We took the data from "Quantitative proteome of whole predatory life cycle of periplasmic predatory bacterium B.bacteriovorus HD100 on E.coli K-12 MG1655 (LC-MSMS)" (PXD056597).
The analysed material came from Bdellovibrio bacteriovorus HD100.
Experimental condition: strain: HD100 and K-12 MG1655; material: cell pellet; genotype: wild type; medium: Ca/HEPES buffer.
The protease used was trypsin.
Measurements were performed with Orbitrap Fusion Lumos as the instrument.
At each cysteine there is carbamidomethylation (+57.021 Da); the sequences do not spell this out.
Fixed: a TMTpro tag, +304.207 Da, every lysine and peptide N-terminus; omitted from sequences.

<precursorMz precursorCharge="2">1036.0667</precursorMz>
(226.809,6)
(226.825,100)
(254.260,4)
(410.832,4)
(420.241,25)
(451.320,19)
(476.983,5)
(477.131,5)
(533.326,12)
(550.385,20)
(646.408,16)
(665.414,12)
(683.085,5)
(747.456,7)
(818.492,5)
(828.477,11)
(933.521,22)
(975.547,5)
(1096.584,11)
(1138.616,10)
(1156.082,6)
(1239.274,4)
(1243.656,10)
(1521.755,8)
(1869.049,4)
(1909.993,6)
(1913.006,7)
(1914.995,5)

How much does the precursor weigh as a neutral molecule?
Neutral mass: 2070.119 Da; formula: (m/z − 1.00728) × 2.

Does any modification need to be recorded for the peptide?
Negative.

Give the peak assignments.
b1 = 420.241, b6 = 933.521, y2 = 550.385, y1 = 451.320, b3 = 646.408, y3 = 665.414, b2 = 533.326, b7 = 1096.584, y4 = 828.477, b8 = 1243.656, y6 = 1138.616, b10 = 1521.755, b4 = 747.456, y5 = 975.547, b5 = 818.492

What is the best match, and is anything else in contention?
DILTADYFYDVK
Probability correct: 99%

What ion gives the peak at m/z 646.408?
The m/z 646.408 peak is b3, meaning the first 3 residues (DIL), charge 1+.

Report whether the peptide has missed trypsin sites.
None were missed.

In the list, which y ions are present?
y1, y2, y3, y4, y5 and y6.